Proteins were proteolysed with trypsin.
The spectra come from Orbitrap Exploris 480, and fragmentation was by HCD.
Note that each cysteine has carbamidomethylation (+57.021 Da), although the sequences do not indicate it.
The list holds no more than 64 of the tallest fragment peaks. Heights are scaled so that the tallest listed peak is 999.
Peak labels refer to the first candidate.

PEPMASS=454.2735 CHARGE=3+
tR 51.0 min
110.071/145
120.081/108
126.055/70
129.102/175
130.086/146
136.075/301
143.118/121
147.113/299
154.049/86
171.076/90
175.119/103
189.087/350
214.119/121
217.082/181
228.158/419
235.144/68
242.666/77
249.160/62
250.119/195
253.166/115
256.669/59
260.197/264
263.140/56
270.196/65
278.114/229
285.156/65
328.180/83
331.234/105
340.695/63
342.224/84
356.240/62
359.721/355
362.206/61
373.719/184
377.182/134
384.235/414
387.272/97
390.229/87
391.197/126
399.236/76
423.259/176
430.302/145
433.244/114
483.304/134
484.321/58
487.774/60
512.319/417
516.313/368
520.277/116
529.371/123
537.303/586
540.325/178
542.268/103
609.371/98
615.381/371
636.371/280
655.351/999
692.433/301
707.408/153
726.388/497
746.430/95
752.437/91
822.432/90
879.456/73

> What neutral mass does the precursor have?
In daltons, 1359.799, from (m/z − 1.00728) × 3.

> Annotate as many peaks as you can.
175.119 → y1+ +R
387.272 → y3+ +IV
516.313 → y4+ +E
615.381 → y5+ +V
752.437 → y6+ +H
399.236 → b3+ +LRE
512.319 → b4+ +I
609.371 → b5+ +P
746.430 → b6+ +H
373.719 → b6++
487.774 → b8++ +VE
537.303 → y9-H2O++
253.166 → b2-NH3+
484.321 → a4+
110.071 → immonium H

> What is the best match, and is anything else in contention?
  LREIPHVEIVR	99%
Probable co-eluting peptide: IRNVGDAVNYIK (3+), giving y1+ 147.113, y2+ 260.197, b3+ 384.235, y3+ 423.259, b4+ 483.304, b5+ 540.325, y5+ 636.371, b6+ 655.351, y6+ 707.408, b7+ 726.388, y7+ 822.432, y8+ 879.456